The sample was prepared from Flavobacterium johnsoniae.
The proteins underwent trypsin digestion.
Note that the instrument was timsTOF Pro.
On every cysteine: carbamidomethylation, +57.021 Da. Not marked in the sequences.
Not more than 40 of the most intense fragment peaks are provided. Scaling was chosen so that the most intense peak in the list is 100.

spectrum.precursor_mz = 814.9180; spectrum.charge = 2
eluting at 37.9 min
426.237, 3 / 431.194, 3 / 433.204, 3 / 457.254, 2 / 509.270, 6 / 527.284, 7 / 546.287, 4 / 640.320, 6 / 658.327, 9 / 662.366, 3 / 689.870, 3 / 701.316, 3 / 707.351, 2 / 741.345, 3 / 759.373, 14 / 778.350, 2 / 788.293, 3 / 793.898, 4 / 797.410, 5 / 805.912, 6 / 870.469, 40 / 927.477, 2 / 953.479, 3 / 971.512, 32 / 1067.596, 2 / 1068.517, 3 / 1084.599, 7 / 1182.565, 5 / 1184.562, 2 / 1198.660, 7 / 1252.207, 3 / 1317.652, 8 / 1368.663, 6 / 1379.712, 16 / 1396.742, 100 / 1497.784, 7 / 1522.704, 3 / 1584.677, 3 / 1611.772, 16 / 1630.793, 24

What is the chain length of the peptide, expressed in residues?
Residue count: 14.

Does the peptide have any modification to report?
No modifications to list.

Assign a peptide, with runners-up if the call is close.
MTPTNLTPNIIEER [firm, 99%]

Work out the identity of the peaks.
433.204 (y3+); 546.287 (y4+); 870.469 (y7+); 971.512 (y8+); 1084.599 (y9+); 1198.660 (y10+); 1396.742 (y12+); 1497.784 (y13+); 431.194 (b4+); 658.327 (b6+); 759.373 (b7+); 1379.712 (y12-NH3+); 689.870 (y12-H2O++); 640.320 (b6-H2O+); 805.912 (precursor-H2O++); 426.237 (int PTNL); 527.284 (int PTNLT)